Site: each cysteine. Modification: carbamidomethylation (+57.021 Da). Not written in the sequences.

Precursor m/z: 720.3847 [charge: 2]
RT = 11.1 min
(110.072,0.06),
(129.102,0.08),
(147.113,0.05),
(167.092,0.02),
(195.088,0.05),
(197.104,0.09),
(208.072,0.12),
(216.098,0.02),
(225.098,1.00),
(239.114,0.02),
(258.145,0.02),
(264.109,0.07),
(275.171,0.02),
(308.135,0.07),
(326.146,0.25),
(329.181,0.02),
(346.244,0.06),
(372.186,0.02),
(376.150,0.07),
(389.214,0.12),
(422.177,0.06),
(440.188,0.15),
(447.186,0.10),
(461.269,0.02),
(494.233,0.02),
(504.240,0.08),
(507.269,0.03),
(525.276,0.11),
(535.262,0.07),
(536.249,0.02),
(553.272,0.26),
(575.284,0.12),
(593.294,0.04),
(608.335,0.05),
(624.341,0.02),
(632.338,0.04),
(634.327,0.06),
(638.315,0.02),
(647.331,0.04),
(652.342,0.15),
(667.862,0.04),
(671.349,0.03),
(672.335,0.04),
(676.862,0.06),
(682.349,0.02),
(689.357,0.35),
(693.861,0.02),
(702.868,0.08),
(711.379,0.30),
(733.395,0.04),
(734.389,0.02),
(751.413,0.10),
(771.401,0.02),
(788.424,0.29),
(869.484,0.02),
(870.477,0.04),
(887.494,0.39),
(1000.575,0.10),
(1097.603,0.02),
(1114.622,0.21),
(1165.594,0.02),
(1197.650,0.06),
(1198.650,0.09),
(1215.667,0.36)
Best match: SHTNIVVGKDNQK, probability 99%
Mods: none
Precursor mass error: +1.4 ppm
Bond coverage: 12 of 12
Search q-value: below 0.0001
From protein: Apolipophorins (100120378, A0A7M7G5E8)
Protein's organism: Nasonia vitripennis
Precursor neutral mass: 1438.755 Da
Order not fixed by the main ion series: none
Peak labels: imm(H) 110.072, y1-18 129.102, y1 147.113, a2 197.104, TN internal 216.098, b2 225.098, HT internal 239.114, y2-17 258.145, y2 275.171, b3-18 308.135, b3 326.146, TNI internal 329.181, y3-17 372.186, y3 389.214, b4-18 422.177, b4 440.188, y4 504.240, a5 525.276, b5-18 535.262, b5-17 536.249, b5 553.272, y11^2+ 608.335, y5 632.338, b6-18 634.327, b12^2+ 647.331, b6 652.342, y12-18^2+ 667.862, y6-18 671.349, y6-17 672.335, y12^2+ 676.862, y6 689.357, precursor-18^2+ 711.379, b7-18 733.395, b7-17 734.389, b7 751.413, y7-17 771.401, y7 788.424, y8-18 869.484, y8 887.494, y9 1000.575, y10-17 1097.603, y10 1114.622, b11 1165.594, y11-18 1197.650, y11-17 1198.650, y11 1215.667

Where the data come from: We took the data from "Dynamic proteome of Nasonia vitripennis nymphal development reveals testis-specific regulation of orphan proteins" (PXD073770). Species sampled: Nasonia vitripennis. Protease used: trypsin. The instrument in this experiment was Q Exactive HF.